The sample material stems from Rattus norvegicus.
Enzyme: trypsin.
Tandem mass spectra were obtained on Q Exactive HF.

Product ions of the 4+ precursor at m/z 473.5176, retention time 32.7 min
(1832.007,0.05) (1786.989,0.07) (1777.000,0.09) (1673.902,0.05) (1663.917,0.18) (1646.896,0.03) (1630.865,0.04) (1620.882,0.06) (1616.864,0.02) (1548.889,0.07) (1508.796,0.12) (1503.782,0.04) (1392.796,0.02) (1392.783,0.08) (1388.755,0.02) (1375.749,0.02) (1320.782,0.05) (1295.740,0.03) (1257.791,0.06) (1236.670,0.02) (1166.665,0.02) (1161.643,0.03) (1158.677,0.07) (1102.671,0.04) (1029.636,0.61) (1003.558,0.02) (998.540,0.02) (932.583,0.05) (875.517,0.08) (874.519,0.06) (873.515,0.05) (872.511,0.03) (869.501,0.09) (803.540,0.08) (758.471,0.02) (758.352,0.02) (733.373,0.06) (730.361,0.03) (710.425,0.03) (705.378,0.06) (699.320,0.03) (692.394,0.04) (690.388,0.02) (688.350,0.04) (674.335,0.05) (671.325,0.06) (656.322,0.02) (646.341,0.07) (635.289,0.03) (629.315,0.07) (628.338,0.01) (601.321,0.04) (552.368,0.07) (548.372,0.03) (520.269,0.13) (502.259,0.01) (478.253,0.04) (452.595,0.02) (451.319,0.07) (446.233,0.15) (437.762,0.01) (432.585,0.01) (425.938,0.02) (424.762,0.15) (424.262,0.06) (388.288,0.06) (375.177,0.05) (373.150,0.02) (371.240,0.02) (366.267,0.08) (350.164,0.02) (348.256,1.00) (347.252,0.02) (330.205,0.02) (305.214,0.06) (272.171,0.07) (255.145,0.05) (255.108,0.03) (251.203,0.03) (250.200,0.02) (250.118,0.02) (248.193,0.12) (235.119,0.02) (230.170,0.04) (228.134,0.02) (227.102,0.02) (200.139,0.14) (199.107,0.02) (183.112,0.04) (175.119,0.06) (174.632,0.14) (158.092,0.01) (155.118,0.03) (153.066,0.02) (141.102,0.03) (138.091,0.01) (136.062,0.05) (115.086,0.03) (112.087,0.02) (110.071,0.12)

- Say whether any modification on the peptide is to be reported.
  Yes, the peptide is modified: a TMTpro tag on K10.

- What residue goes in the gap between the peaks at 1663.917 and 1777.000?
  Here the gap is 113.083, a match for leucine or isoleucine (L/I) with its residue mass of 113.084.

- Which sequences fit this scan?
  NLDRPHEPEK(tmtpro)VPR, probability 99%

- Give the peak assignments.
  175.119 -> y1+; 272.171 -> y2+; 371.240 -> y3+; 803.540 -> y4+; 932.583 -> y5+; 1029.636 -> y6+; 1158.677 -> y7+; 1295.740 -> y8+; 432.585 -> y8+++; 1392.796 -> y9+; 1548.889 -> y10+; 1663.917 -> y11+; 1777.000 -> y12+; 228.134 -> b2+; 733.373 -> b6+; 158.092 -> y1-NH3+; 255.145 -> y2-NH3+; 1646.896 -> y11-NH3+; 1503.782 -> b10-NH3+; 200.139 -> a2+; 705.378 -> a6+; 758.471 -> internal PEK(tmtpro)V; 110.071 -> immonium H; 112.087 -> immonium R-NH3; 305.214 -> intact tag

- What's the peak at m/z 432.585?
  m/z 432.585 represents y8+++, namely the last 8 residues (HEPEKVPR), charge 3+.

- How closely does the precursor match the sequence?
  By calculation the m/z is 473.5172, which means an error of +0.9 ppm.